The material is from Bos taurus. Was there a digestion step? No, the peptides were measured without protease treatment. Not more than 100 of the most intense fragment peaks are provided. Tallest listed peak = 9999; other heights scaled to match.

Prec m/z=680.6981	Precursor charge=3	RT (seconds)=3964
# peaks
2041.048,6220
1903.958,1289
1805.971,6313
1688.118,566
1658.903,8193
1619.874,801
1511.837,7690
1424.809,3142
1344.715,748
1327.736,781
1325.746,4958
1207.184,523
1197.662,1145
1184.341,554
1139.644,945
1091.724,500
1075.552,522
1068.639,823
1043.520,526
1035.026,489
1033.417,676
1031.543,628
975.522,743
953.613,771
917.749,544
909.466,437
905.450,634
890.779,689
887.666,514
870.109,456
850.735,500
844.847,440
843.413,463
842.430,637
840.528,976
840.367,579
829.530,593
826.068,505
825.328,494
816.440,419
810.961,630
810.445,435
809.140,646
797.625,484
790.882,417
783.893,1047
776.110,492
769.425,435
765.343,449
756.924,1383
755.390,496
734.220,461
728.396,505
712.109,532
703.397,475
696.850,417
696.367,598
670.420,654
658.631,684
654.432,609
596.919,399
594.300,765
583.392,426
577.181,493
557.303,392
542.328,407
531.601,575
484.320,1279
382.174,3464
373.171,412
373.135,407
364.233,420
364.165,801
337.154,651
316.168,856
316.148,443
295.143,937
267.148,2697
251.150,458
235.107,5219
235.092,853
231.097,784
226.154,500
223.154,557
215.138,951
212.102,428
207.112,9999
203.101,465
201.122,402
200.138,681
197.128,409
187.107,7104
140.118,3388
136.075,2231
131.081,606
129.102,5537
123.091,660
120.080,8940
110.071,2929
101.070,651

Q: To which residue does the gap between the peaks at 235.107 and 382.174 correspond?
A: The spacing comes out at 147.067. That corresponds to phenylalanine (F), residue mass 147.068.

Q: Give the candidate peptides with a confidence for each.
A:
1. SFFFSVEQDIAVKNLKPA [0.99]

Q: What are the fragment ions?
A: 187.11 [y(2)], 542.33 [y(5)], 670.42 [y(6)], 840.53 [y(8)], 953.61 [y(9)], 1068.64 [y(10)], 1325.75 [y(12)], 1424.81 [y(13)], 1511.84 [y(14)], 1658.90 [y(15)], 1805.97 [y(16)], 235.11 [b(2)], 382.17 [b(3)], 364.17 [b(3)-H2O], 207.11 [a(2)], 226.15 [internal KP], 267.15 [internal FF-CO], 295.14 [internal FF], 316.15 [internal SVE], 373.14 [internal EQD], 484.32 [internal KNLK], 101.07 [immonium Q], 120.08 [immonium F]

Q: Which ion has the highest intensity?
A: The peak at m/z 207.112 is a(2): the first 2 residues (SF), charge 1+, minus CO.

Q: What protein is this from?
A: Pregnancy zone protein (LOC506828, F1MJK3), residues 1443 to 1460.

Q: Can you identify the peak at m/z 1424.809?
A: The ion y(13) gives the peak at m/z 1424.809; it corresponds to the last 13 residues (VEQDIAVKNLKPA), charge 1+.